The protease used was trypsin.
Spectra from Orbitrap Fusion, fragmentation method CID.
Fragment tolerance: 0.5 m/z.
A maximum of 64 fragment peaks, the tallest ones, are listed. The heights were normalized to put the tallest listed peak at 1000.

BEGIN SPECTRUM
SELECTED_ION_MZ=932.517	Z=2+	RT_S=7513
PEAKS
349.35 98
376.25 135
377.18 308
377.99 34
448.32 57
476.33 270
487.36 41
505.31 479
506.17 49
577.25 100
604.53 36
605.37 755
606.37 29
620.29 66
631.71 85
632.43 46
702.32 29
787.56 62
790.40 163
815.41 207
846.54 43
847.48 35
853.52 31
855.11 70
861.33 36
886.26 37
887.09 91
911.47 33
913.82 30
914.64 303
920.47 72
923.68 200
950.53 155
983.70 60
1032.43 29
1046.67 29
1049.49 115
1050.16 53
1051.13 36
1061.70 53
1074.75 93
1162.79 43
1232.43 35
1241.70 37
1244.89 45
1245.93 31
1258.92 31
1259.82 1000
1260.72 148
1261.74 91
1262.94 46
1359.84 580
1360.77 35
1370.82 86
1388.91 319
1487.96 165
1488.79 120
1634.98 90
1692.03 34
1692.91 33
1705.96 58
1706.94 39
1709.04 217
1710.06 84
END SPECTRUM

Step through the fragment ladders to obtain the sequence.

The 2+ precursor at m/z 932.517 corresponds to a neutral mass of 1863.019 Da.

From a start of water plus a proton (19.018), the y ions read from the C-terminal end:
y1 376.25: +357.23 = K(+229.16)
y2 505.31: +129.06 = E
y3 620.29: +114.98 = D
y5 790.40: +170.11 = a gap that could be A + V, or G + L/I
y6 950.53: +160.13 = C(+57.02)
y7 1049.49: +98.96 = V
y8 1162.79: +113.30 = L/I
y9 1259.82: +97.03 = P
y10 1388.91: +129.09 = E
y11 1487.96: +99.05 = V
The gap from the last y ion to the whole peptide (MH+) is 376.07, which corresponds to F with the terminal +229.16

From the N-terminus, the b series, with one proton (1.007) as its origin:
b1 377.18: +376.17 = F with the terminal +229.16
b2 476.33: +99.15 = V
b3 605.37: +129.04 = E
b4 702.32: +96.95 = P
b5 815.41: +113.09 = L/I
b6 914.64: +99.23 = V
b7 1074.75: +160.11 = C(+57.02)
b9 1244.89: +170.14 = a gap that could be A + V, or G + L/I
b10 1359.84: +114.95 = D
Last b -> MH+ - H2O (whole peptide): 486.18 = a gap that could be E + K(+229.16)

Putting the steps together: [TMT6plex]-FVEPLVC[Carbamidomethyl][gap 170.14]DEK[TMT6plex]. This is not a full sequence. L stands for leucine or isoleucine, which have the same mass.

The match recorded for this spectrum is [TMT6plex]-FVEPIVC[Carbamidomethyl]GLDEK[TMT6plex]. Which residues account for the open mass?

GL weighs 170.106, for the gap of 170.14.
The whole peptide comes to 1863.022 Da, against 1863.019 measured.

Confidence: 0.99
Matched peaks: 349.35: a(1)+, 376.25: y(1)+, 377.18: b(1)+, 377.99: b(1)+ iso1, 448.32: a(2)+, 476.33: b(2)+, 487.36: y(2)-H2O+, 505.31: y(2)+, 506.17: y(2)+ iso1, 577.25: a(3)+, 605.37: b(3)+, 606.37: b(3)+ iso1, 620.29: y(3)+, 702.32: b(4)+, 787.56: a(5)+, 790.40: y(5)+, 815.41: b(5)+, 914.64: b(6)+, 923.68: parent-H2O++, 950.53: y(6)+, 1032.43: y(7)-NH3+, 1046.67: a(7)+, 1049.49: y(7)+, 1074.75: b(7)+, 1162.79: y(8)+, 1241.70: y(9)-H2O+, 1244.89: b(9)+, 1245.93: b(9)+ iso1, 1259.82: y(9)+, 1260.72: y(9)+ iso1, 1359.84: b(10)+, 1360.77: b(10)+ iso1, 1370.82: y(10)-H2O+, 1388.91: y(10)+, 1487.96: y(11)+